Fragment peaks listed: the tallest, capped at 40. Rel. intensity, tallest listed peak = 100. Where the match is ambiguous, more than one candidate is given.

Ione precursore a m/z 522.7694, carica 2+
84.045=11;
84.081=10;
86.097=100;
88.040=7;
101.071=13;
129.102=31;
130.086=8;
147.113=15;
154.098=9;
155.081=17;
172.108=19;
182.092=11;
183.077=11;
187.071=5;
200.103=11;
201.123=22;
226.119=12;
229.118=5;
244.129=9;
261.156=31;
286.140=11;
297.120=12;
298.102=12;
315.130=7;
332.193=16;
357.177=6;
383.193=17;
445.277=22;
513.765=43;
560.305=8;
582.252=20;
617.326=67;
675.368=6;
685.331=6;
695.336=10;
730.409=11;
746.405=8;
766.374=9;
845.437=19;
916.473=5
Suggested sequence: QADIGDLANK
Est. probability: 0.99
PTMs: none
Chemical formula: C43H73N13O17
Monoisotopic mass: 1043.5247 Da
Error: -0.5 ppm
Explained intensity: 89%
Peak identities:
84.045=11 imm(Q-NH3);
84.081=10 imm(K-NH3);
86.097=100 imm(L/I);
88.040=7 imm(D);
101.071=13 a1;
129.102=31 y1-H2O;
130.086=8 y1-NH3;
147.113=15 y1;
154.098=9 ?;
155.081=17 ?;
172.108=19 a2;
182.092=11 b2-H2O;
183.077=11 b2-NH3;
187.071=5 internal-AD;
200.103=11 b2;
201.123=22 internal-DI-CO;
226.119=12 ?;
229.118=5 internal-DI;
244.129=9 y2-NH3;
261.156=31 y2;
286.140=11 internal-DIG;
297.120=12 b3-H2O;
298.102=12 b3-NH3;
315.130=7 b3;
332.193=16 y3;
357.177=6 internal-ADIG;
383.193=17 ?;
445.277=22 y4;
513.765=43 precursor-H2O^2;
560.305=8 y5;
582.252=20 b6-H2O;
617.326=67 y6;
675.368=6 ?;
685.331=6 ?;
695.336=10 b7-H2O;
730.409=11 y7;
746.405=8 ?;
766.374=9 b8-H2O;
845.437=19 y8;
916.473=5 y9

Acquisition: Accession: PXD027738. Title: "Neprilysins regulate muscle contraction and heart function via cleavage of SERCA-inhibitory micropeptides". Organism: Drosophila melanogaster. The study asks how the Drosophila endopeptidase Neprilysin 4 (Nep4) regulates SERCA-inhibitory Sarcolamban micropeptides, and through them muscle contraction and heart function. In this dataset, anti-GFP pull-downs from third instar larvae expressing GFP-tagged Nep4 in muscle were run to find interaction partners. Label-free quantification was planned against GFP-only control genotypes. Experimental condition: material: third instar larvae; genotype: mef2-Gal4 > UAS-Nep4A::roGFP (muscle overexpression of GFP-tagged Nep4); treatment: bait: Nep4A::roGFP; extract: anti-GFP pull-down, on-bead tryptic digest. Digested with trypsin. Instrument for these spectra: Q Exactive.